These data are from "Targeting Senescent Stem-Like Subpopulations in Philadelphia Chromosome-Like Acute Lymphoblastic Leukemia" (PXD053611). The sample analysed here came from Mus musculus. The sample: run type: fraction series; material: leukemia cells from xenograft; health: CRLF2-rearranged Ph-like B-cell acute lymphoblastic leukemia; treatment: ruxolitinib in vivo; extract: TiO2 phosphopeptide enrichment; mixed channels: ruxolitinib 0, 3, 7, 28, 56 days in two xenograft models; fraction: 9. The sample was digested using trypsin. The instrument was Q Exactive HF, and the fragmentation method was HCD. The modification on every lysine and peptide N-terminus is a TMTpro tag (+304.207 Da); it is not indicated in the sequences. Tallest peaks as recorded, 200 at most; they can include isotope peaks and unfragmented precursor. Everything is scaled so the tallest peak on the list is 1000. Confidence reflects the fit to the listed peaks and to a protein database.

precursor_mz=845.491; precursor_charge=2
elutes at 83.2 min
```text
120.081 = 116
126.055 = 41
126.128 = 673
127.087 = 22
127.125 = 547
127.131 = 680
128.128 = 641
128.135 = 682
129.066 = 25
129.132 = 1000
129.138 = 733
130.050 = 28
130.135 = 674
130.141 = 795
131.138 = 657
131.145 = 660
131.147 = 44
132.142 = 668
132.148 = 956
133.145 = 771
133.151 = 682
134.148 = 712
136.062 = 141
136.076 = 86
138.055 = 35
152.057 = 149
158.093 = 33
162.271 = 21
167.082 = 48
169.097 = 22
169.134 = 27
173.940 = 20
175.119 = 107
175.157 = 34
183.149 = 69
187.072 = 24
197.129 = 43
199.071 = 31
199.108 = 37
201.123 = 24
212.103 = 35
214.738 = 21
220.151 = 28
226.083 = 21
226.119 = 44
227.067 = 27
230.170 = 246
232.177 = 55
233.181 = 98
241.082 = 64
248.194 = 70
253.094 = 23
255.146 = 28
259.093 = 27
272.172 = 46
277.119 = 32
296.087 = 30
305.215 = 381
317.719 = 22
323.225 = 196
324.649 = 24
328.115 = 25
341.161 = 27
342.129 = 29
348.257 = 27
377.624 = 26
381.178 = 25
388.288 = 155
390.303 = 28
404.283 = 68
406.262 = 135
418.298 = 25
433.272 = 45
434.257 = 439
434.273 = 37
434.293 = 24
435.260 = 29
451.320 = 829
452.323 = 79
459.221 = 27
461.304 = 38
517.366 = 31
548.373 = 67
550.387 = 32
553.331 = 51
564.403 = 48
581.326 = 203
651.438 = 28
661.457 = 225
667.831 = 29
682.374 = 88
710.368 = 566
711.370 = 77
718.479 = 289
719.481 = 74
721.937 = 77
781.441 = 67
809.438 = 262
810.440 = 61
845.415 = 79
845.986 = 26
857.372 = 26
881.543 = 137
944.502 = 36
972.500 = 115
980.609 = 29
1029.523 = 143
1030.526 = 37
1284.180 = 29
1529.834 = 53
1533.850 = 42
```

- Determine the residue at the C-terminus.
  Lysine, i.e. K.

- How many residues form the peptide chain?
  A total of 9 residues.

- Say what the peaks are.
  immonium F = 120.081, reporter ion = 126.128, reporter ion = 127.125, reporter ion = 127.131, reporter ion = 128.128, reporter ion = 128.135, reporter ion = 129.132, reporter ion = 129.138, reporter ion = 130.135, reporter ion = 130.141, reporter ion = 131.138, reporter ion = 131.145, reporter ion = 131.147, reporter ion = 132.142, reporter ion = 132.148, reporter ion = 133.145, reporter ion = 133.151, reporter ion = 134.148, immonium Y = 136.076, internal FE = 277.119, intact tag = 305.215, a1 = 406.262, b1 = 434.257, y1-NH3 = 434.293, b1 13C = 435.260, y1 = 451.320, y1 13C = 452.323, a2 = 553.331, y2 = 564.403, b2 = 581.326, y3 = 661.457, a3 = 682.374, b3 = 710.368, b3 13C = 711.370, y4 = 718.479, y4 13C = 719.481, a4 = 781.441, b4 = 809.438, b4 13C = 810.440, y5 = 881.543, a5 = 944.502, b5 = 972.500, y6 = 980.609, b6 = 1029.523, b6 13C = 1030.526

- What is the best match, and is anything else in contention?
  EFEVYGPIK
Reliability: 99%
Other candidates: none

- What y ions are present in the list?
  y1, y2, y3, y4, y5 and y6.